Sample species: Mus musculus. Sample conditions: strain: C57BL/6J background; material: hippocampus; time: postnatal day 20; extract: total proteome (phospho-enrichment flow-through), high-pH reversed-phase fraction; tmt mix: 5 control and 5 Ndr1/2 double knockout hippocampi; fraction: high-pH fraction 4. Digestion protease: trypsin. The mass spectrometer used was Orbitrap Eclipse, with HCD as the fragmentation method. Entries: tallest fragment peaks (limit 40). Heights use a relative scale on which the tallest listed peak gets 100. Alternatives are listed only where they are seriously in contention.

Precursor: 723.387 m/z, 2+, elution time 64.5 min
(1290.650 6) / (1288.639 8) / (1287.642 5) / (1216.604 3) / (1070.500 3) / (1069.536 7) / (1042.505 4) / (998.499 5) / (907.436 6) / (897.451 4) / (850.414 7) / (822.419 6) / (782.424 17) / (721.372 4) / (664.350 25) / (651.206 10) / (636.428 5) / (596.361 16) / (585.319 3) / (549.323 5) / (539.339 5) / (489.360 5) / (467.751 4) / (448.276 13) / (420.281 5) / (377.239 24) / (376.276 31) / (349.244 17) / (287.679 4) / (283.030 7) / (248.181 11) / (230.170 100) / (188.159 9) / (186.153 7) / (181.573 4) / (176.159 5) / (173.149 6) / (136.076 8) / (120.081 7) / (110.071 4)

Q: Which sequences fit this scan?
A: [+229.1629]-FATDGEGYK[+229.1629]
Confidence: 0.90

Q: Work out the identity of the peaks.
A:
120.081 immonium F
136.076 immonium Y
230.170 tag ion
349.244 a1+
376.276 y1+
377.239 b1+
420.281 a2+
448.276 b2+
539.339 y2+
549.323 b3+
596.361 y3+
664.350 b4+
721.372 b5+
782.424 y5+
822.419 a6+
850.414 b6+
897.451 y6+
907.436 b7+
998.499 y7+
1042.505 a8+
1069.536 y8+
1070.500 b8+

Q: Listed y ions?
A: y1, y2, y3, y5, y6, y7 and y8.

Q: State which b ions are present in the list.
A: b1, b2, b3, b4, b5, b6, b7 and b8.